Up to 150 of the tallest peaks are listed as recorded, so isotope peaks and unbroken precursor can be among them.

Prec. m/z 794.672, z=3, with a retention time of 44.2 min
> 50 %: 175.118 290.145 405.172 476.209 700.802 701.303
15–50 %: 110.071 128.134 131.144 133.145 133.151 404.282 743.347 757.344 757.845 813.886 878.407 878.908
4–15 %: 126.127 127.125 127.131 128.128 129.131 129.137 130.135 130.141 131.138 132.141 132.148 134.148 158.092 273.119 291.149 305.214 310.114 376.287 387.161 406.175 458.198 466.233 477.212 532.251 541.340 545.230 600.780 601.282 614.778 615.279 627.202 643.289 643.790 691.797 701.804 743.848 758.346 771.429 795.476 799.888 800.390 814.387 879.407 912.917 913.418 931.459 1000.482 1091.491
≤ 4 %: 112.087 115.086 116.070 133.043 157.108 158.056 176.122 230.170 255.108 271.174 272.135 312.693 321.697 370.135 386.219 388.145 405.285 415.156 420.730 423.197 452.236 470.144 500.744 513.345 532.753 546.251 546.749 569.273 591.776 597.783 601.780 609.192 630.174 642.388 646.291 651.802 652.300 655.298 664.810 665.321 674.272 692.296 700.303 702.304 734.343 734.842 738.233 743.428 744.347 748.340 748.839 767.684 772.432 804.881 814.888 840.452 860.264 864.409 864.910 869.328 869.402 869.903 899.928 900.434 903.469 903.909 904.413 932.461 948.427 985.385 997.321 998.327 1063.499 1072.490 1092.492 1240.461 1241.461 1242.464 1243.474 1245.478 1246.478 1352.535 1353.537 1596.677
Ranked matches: {"[TMTpro]-VHTEC[Carbamidomethyl]C[Carbamidomethyl]HGDLLEC[Trioxidation]ADDR": "good, 90%"}
PTMs: a TMTpro tag on the N-terminus, carbamidomethylation on C5, carbamidomethylation on C6 and trioxidation on C13; Molecular formula: C87[13C]7H149N27[15N]2O37S3; Bonds covered: 16 of 16; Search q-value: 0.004; Source protein: Albumin (ALB, P02768); Organism: Homo sapiens; Measured neutral mass: 2380.994 Da; Order not shown by the fragments: none
Fragment matches: 110.071 -> imm(H), 112.087 -> imm(R-NH3), 126.127 -> reporter ion, 127.125 -> reporter ion, 127.131 -> reporter ion, 128.128 -> reporter ion, 128.134 -> reporter ion, 129.131 -> reporter ion, 129.137 -> reporter ion, 130.135 -> reporter ion, 130.141 -> reporter ion, 131.138 -> reporter ion, 131.144 -> reporter ion, 132.141 -> reporter ion, 132.148 -> reporter ion, 133.043 -> imm(C(cam)), 133.145 -> reporter ion, 133.151 -> reporter ion, 134.148 -> reporter ion, 157.108 -> y1-H2O, 158.092 -> y1-NH3, 175.118 -> y1, 176.122 -> y1 13C, 271.174 -> b2++, 272.135 -> y2-H2O, 273.119 -> y2-NH3, 290.145 -> y2, 291.149 -> y2 13C, 305.214 -> tag ion, 310.114 -> int. HGD, 312.693 -> b3-H2O++, 321.697 -> b3++, 376.287 -> a1, 386.219 -> b4++, 387.161 -> y3-H2O, 388.145 -> y3-NH3, 404.282 -> b1, 405.172 -> y3, 405.285 -> b1 13C, 406.175 -> y3 13C, 423.197 -> int. HGDL, 458.198 -> y4-H2O, 466.233 -> b5++, 470.144 -> int. C[Carbamidomethyl]HGD, 476.209 -> y4, 477.212 -> y4 13C, 513.345 -> a2, 541.340 -> b2, 546.251 -> b6++, 546.749 -> b6++ 13C, 609.192 -> y5-H2O, 614.778 -> b7++, 615.279 -> b7++ 13C, 627.202 -> y5, 642.388 -> b3, 643.289 -> b8++, 643.790 -> b8++ 13C, 691.797 -> b9-H2O++, 692.296 -> b9-H2O++ 13C, 700.802 -> b9++, 701.303 -> b9++ 13C, 701.804 -> b9++ 13C2, 702.304 -> b9++ 13C3, 738.233 -> y6-H2O, 748.340 -> b10-H2O++, 748.839 -> b10-H2O++ 13C, 757.344 -> b10++, 757.845 -> b10++ 13C, 758.346 -> b10++ 13C2, 771.429 -> b4, 772.432 -> b4 13C, 804.881 -> b11-H2O++, 813.886 -> b11++, 814.387 -> b11++ 13C, 814.888 -> b11++ 13C2, 869.328 -> y7, 869.402 -> b12-H2O++, 869.903 -> b12-H2O++ 13C, 878.407 -> b12++, 878.908 -> b12++ 13C, 879.407 -> b12++ 13C2, 903.469 -> a5, 931.459 -> b5, 932.461 -> b5 13C, 1063.499 -> a6, 1091.491 -> b6, 1092.492 -> b6 13C

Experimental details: The sample was prepared from Homo sapiens. Proteolysis: trypsin. Fragment spectra were generated by HCD and measured on Orbitrap Exploris 480.